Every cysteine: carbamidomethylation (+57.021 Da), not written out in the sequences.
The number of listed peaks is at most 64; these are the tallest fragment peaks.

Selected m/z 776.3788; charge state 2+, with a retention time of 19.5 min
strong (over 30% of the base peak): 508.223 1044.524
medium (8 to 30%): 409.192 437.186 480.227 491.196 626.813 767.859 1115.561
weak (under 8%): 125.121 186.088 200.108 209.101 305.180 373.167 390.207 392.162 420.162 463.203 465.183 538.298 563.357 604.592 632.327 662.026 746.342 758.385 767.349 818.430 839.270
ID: ANNHAPESVIEGASR - almost certain, 99%
PTMs: none; Molecular formula: C63H102N22O24; Monoisotopic mass: 1550.7437 Da; Precursor error: -0.4 ppm; Intensity explained: 83%; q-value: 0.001; Precursor neutral mass: 1550.743 Da; Order not shown by the fragments: A1-N2, P6-E7, S8-V9, I10-E11, G12-R15
What each peak is: 186.09 (b2), 209.10 (internal HA), 390.21 (y4), 409.19 (a4), 420.16 (b4-NH3), 437.19 (b4), 480.23 (a5), 491.20 (b5-NH3), 508.22 (b5), 626.81 (y12²⁺), 632.33 (y6), 767.86 (p-NH3²⁺), 818.43 (y8), 1044.52 (y10), 1115.56 (y11)

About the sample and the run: Enzymatic digestion was performed using trypsin. Instrument and fragmentation method: Orbitrap Exploris 480, HCD.